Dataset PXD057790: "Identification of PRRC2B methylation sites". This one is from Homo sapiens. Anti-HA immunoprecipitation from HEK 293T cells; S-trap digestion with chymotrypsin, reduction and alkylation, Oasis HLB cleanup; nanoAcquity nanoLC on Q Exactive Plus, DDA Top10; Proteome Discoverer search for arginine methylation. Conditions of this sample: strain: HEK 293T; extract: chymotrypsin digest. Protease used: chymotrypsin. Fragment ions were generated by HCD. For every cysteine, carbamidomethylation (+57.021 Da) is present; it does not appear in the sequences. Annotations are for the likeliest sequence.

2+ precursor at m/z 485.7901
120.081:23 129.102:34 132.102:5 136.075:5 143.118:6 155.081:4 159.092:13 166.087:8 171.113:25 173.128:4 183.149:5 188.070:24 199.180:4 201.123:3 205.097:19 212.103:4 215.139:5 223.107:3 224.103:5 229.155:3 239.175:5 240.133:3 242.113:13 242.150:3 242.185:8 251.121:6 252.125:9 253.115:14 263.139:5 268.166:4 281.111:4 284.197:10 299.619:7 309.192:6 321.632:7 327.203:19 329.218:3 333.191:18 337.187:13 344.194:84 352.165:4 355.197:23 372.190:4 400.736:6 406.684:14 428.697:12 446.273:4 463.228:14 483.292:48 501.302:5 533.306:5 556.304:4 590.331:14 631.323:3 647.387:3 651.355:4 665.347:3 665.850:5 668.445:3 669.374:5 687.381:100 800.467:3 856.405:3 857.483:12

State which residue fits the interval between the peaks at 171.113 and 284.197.
Observed 113.084, residue mass 113.084, matched to leucine or isoleucine (L/I).

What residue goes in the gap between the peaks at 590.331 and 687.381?
Subtraction gives 97.050, which matches the residue mass of proline (P) (97.053).

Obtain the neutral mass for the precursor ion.
It is 969.566 Da, since (m/z − 1.00728) × 2 gives that value.

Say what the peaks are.
a(2)	143.12
internal-PG	155.08
imm. W	159.09
b(2)	171.11
internal-SL-CO	173.13
internal-SL	201.12
y(1)	205.10
internal-PGS-H2O	224.10
internal-PGS	242.11
internal-LK	242.19
internal-GLP	268.17
b(3)	284.20
internal-SLK	329.22
y(2)	333.19
y(6)^2	344.19
internal-LPGS	355.20
y(7)^2	400.74
y(3)	446.27
internal-PGSLK	483.29
y(4)	533.31
y(5)	590.33
y(6)-H2O	669.37
y(6)	687.38
y(7)	800.47
y(8)	857.48

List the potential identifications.
LGLPGSLKW, very high

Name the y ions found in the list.
y1, y2, y3, y4, y5, y6, y7 and y8.

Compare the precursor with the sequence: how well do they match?
The computed m/z is 485.7897; the error is therefore +0.9 ppm.

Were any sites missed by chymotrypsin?
Yes: after L1 and L7 (2 in all).

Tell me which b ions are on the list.
b2 and b3.